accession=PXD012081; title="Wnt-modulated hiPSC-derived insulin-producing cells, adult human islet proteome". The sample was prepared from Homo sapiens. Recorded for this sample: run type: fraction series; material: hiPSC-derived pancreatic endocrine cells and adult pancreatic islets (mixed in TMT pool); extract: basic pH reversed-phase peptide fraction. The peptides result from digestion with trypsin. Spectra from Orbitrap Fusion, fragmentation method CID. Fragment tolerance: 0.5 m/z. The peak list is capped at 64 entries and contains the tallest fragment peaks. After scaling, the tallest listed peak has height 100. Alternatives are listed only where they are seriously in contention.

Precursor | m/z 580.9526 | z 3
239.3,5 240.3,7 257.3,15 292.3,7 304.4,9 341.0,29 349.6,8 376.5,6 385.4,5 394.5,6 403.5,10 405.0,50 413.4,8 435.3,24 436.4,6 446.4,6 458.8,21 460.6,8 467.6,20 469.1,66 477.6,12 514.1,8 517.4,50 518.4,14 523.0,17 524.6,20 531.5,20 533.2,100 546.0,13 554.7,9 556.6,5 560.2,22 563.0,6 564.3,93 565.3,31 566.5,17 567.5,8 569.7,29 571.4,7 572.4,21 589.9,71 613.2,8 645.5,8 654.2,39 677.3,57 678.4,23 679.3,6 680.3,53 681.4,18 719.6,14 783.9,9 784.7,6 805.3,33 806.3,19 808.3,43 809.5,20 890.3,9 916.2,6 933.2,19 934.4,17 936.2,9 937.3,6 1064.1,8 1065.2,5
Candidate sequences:
1. (tmt)-SEAYQQQIEMER (near certain)
Precursor error: +0.5 ppm
Intensity explained: 58%
Protein: Dystonin (DST, Q03001)
Position in protein: 6315-6326
Order not fixed by the main ion series: S1-E2
Peaks accounted for:
533.2 → b7^2+
564.3 → y4
469.1 → b6^2+
677.3 → y5
680.3 → b4
517.4 → b3
808.3 → b5
654.2 → b9^2+
805.3 → y6
565.3 → y4 iso1
435.3 → y3
678.4 → y5 iso1
809.5 → b5 iso1
531.5 → y8^2+
467.6 → y7^2+
806.3 → y6 iso1
681.4 → b4 iso1
518.4 → b3 iso1
719.6 → b10^2+
403.5 → y6^2+
783.9 → b11^2+
436.4 → y3 iso1
446.4 → b2